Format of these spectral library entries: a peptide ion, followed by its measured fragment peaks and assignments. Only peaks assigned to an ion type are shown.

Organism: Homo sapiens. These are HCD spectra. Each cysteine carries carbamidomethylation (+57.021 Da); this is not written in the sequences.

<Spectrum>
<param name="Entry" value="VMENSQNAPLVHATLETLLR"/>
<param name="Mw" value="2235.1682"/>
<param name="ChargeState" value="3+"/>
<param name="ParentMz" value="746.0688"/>
<mz>203.121 211.144 216.098 231.116 243.134 261.090 360.160 502.336 527.309 631.382 681.909 717.431 774.451 829.483 829.966 838.475 845.511 881.994 882.496 916.543 930.498 939.017 994.528 995.028 1003.538 1152.670 1362.810</mz>
<intensity>100 14 17 51 14 21 14 17 28 15 89 38 42 13 30 13 46 35 48 76 27 36 21 40 56 26 71</intensity>
<annotation>"a2" "int(PL)" "int(SQ)" "b2" "int(LE)" "int(ME)" "b3" "y4" "y9 2+" "y5" "y12 2+" "y13 2+" "y14 2+" "y15-H2O 2+" "y15-NH3 2+" "y15 2+" "y7" "y16 2+" "y16 2+ 13C" "y8" "y17-NH3 2+" "y17 2+" "y18-H2O 2+" "y18-NH3 2+" "y18 2+" "y10" "y12"</annotation>
</Spectrum>
Confidence: confident